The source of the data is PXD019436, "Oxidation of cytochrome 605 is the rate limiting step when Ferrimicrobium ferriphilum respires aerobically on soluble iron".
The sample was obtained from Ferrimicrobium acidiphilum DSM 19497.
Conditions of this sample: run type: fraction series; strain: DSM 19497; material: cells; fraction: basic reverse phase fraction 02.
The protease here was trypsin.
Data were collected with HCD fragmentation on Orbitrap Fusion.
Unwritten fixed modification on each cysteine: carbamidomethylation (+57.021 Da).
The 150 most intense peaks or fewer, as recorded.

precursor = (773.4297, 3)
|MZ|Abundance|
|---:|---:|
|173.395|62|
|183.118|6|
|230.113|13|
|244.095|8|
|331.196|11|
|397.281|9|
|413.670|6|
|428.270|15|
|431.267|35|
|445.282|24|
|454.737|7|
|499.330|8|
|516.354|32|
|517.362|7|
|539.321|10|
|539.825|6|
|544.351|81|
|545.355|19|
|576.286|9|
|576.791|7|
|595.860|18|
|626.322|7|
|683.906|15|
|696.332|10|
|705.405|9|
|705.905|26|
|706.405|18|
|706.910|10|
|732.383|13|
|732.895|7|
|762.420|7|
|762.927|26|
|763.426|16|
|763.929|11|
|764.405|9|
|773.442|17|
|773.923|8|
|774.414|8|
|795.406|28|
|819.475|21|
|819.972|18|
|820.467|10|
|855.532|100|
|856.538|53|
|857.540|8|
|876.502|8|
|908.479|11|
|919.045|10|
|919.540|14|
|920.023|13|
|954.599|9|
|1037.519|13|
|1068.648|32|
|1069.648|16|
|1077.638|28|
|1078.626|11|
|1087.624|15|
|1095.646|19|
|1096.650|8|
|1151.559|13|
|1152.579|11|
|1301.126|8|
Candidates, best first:
1. ASHTAEVVLENVNVPGTLLLGGK	90%
Calculated mass: 2317.2642 Da
Precursor error: +1.3 ppm
Matched intensity: 37%
Backbone bonds with an ion: 8 of 22
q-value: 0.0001
Protein: Acyl-CoA dehydrogenase (acdA4, A0A0D8FTX5)
Position in protein: 212-234
Residues whose order the peaks leave open: A1-V7, P15-K23
Peak assignments:
y9	855.53
y9(2+)	428.27
y10	954.60
y11	1068.65
y14(2+)	705.91
b7	696.33
b8	795.41
b9	908.48
b9(2+)	454.74
b10	1037.52
b11	1151.56
b11(2+)	576.29
b14(2+)	732.38
int(LLLG)	397.28
b11(2+) isotope	576.79
y14(2+) isotope	706.41
y14(2+) 2nd isotope	706.91
y9 isotope	856.54
y9 2nd isotope	857.54
y11 isotope	1069.65